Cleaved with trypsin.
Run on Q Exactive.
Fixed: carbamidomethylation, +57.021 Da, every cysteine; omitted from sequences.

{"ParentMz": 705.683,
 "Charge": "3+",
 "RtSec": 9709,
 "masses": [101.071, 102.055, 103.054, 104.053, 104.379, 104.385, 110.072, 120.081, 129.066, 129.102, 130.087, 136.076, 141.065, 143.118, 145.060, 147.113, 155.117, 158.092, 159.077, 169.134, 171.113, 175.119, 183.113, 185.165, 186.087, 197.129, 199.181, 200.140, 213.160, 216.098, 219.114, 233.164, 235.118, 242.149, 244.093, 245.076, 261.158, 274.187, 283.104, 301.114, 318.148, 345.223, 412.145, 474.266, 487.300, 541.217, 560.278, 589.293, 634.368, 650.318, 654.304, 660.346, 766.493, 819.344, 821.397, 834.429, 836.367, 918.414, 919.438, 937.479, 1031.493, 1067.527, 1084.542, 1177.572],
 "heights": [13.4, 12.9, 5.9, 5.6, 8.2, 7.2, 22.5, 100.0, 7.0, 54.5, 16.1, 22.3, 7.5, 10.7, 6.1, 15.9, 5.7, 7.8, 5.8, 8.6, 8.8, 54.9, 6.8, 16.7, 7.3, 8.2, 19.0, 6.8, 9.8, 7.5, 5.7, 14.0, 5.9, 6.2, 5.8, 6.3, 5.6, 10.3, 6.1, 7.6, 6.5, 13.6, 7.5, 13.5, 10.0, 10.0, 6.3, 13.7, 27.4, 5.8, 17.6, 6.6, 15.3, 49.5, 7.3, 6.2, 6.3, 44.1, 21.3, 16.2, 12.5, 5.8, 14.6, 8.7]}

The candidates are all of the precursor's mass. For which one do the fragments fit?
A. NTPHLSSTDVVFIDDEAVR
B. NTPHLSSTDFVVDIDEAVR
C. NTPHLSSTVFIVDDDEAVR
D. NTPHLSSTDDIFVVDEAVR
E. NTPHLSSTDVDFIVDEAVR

Pick C, NTPHLSSTVFIVDDDEAVR. b and y ions matched to peaks: 8 for A, 8 for B, 13 for C, 8 for D and 8 for E.

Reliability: very high, 99%
Annotation:
102.055 → imm. E
110.072 → imm. H
120.081 → imm. F
143.118 → internal AV-CO
158.092 → y1-NH3
171.113 → internal AV
175.119 → y1
185.165 → internal IV-CO
213.160 → internal IV
216.098 → b2
233.164 → internal FI-CO
235.118 → internal PH
245.076 → internal DE
261.158 → internal FI
274.187 → y2
345.223 → y3
474.266 → y4
589.293 → y5
650.318 → b6
819.344 → y7
821.397 → b15^2
918.414 → y8
937.479 → b9
1031.493 → y9
1084.542 → b10